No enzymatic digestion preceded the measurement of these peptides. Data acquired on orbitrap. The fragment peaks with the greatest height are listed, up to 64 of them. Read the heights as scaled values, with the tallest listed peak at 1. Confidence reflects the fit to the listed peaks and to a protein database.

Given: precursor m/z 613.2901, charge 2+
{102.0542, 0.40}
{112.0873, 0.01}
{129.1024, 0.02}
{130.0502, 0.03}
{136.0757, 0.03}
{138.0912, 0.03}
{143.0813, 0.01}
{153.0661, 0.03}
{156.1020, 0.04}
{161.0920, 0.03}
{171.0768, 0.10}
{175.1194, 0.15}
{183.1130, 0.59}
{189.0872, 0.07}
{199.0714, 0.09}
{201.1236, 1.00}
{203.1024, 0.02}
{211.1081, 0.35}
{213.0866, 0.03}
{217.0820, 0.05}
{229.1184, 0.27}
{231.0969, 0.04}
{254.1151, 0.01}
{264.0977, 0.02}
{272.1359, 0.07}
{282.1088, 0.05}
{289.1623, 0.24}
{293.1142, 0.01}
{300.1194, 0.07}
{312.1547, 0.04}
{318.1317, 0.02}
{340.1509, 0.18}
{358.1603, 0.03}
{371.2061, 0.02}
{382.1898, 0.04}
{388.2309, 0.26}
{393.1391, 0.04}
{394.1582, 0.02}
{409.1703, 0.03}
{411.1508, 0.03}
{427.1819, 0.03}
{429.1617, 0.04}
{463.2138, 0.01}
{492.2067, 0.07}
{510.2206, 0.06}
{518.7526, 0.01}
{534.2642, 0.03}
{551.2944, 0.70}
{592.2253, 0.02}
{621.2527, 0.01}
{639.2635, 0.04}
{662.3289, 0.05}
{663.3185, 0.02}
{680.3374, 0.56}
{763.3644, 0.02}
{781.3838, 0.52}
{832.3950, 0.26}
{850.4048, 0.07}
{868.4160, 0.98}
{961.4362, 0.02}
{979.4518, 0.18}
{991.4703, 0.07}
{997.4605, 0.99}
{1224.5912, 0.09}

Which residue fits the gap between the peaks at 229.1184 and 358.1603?
The gap amounts to 129.0419; the matching residue is glutamate (E) at residue mass 129.0426.

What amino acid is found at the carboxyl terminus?
R, arginine.

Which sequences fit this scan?
EVESTEYVNR, probability 99%

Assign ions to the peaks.
175.1194 y1, 289.1623 y2, 388.2309 y3, 551.2944 y4, 680.3374 y5, 781.3838 y6, 868.4160 y7, 997.4605 y8, 229.1184 b2, 358.1603 b3, 272.1359 y2-NH3, 371.2061 y3-NH3, 534.2642 y4-NH3, 662.3289 y5-H2O, 382.1898 y6-H2O++, 850.4048 y7-H2O, 979.4518 y8-H2O, 211.1081 b2-H2O, 340.1509 b3-H2O, 427.1819 b4-H2O, 102.0542 a1, 201.1236 a2, 161.0920 internal ST-CO, 171.0768 internal ST-H2O, 189.0872 internal ST, 199.0714 internal ES-H2O, 203.1024 internal TE-CO, 213.0866 internal TE-H2O, 217.0820 internal ES, 231.0969 internal TE, 293.1142 internal EY, 300.1194 internal EST-H2O, 318.1317 internal EST, 394.1582 internal TEY, 112.0873 R-NH3 immonium, 136.0757 Y immonium